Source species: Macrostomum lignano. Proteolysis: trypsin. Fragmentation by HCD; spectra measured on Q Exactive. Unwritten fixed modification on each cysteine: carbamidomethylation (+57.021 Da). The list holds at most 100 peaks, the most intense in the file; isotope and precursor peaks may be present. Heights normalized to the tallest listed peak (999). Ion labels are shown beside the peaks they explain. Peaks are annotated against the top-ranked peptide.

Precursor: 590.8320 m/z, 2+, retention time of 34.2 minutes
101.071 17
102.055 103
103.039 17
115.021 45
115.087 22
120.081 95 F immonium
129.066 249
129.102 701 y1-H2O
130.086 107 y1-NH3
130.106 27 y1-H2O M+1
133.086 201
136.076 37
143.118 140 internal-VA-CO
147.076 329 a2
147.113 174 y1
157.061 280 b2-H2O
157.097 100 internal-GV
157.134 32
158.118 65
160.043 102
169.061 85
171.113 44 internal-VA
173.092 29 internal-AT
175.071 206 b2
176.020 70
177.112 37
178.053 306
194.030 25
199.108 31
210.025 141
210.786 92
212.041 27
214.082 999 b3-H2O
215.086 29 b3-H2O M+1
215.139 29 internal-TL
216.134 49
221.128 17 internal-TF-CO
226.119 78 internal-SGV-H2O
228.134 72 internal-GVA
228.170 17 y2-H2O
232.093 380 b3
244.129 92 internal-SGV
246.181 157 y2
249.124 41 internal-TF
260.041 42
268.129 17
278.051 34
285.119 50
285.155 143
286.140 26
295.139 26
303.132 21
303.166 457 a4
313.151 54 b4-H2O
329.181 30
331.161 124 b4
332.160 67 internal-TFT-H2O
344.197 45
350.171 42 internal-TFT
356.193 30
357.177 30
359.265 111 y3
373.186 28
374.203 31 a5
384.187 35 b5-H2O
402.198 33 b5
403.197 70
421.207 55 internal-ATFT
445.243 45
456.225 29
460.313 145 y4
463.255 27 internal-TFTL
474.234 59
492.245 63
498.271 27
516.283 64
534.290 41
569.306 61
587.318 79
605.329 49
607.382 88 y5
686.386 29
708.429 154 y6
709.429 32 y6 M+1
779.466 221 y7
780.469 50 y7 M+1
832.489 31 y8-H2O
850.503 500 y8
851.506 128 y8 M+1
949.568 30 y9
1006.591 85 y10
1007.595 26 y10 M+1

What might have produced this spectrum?
1. SSGVAATFTLVK - 99%